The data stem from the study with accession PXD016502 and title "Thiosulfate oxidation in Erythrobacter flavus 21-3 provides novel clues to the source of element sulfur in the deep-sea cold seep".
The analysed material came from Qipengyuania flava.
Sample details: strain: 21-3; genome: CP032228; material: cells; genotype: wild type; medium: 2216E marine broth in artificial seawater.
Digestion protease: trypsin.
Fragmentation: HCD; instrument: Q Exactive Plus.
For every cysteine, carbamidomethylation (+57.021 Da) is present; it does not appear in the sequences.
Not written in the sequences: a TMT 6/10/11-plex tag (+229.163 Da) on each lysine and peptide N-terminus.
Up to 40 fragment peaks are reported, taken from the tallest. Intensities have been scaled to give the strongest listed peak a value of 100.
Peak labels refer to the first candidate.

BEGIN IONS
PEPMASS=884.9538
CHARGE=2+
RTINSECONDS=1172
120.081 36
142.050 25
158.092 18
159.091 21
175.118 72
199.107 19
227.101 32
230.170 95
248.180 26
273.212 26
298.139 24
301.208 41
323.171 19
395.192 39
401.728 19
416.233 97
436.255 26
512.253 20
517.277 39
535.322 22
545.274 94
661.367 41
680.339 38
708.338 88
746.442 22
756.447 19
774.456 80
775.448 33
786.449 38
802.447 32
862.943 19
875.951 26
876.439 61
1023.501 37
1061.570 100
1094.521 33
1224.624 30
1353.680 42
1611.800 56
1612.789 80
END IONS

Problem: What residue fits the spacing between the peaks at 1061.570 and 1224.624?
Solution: Spacing 163.054 -> tyrosine (Y), residue mass 163.063.

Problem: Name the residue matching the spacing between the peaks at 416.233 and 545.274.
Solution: The spacing of 129.041 matches glutamate (E), whose residue mass is 129.043.

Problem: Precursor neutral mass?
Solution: Multiplying (m/z − 1.00728) by 2 gives a neutral mass of 1767.893 Da.

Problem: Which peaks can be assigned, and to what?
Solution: 175.118: y1 +R | 1061.570: y10 | 1224.624: y11 +Y | 1353.680: y12 +E | 301.208: b1 +A | 416.233: b2 +D | 545.274: b3 +E | 708.338: b4 +Y | 876.439: b6 +PA | 1023.501: b7 +F | 1094.521: b8 +A | 158.092: y1-17 | 273.212: a1 | 517.277: a3 | 680.339: a4 | 875.951: p-18^2+ | 120.081: Imm-F | 230.170: intact tag

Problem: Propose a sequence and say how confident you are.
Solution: ADEYPAFAQTTVAR
Posterior probability: 99%

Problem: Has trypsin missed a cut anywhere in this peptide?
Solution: Zero.